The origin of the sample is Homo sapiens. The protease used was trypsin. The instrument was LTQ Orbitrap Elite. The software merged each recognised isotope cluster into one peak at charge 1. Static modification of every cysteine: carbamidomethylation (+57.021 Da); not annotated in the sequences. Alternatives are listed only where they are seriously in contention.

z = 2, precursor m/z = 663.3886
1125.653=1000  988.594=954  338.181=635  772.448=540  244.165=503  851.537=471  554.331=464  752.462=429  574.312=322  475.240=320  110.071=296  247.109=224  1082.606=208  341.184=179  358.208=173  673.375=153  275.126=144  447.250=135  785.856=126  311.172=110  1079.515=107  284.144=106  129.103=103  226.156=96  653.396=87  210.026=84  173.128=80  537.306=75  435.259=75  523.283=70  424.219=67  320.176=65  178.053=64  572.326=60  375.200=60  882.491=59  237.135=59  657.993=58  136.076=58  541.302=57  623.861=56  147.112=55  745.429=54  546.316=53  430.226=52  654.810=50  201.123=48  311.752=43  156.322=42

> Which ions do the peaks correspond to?
immonium H	110.071
y1-H2O	129.103
y1	147.112
a2	173.128
b2	201.123
y2-H2O	226.156
VH internal	237.135
y2	244.165
HH internal	275.126
PVN internal	311.172
b3-H2O	320.176
b3	338.181
y3-NH3	341.184
y3	358.208
b8^2+	435.259
b4	475.240
y5-NH3	537.306
a5	546.316
y5	554.331
b5	574.312
y6	653.396
b6	673.375
y7	752.462
b7	772.448
y8	851.537
y9	988.594
b10	1082.606
y10	1125.653

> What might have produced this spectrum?
TVHHVVVPVNPK - secure

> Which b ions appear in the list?
b2, b3, b4, b5, b6, b7, b8 and b10.

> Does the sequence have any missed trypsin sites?
No, none.

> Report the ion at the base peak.
The ion at m/z 1125.653 is y10, corresponding to the last 10 residues (HHVVVPVNPK), charge 1+.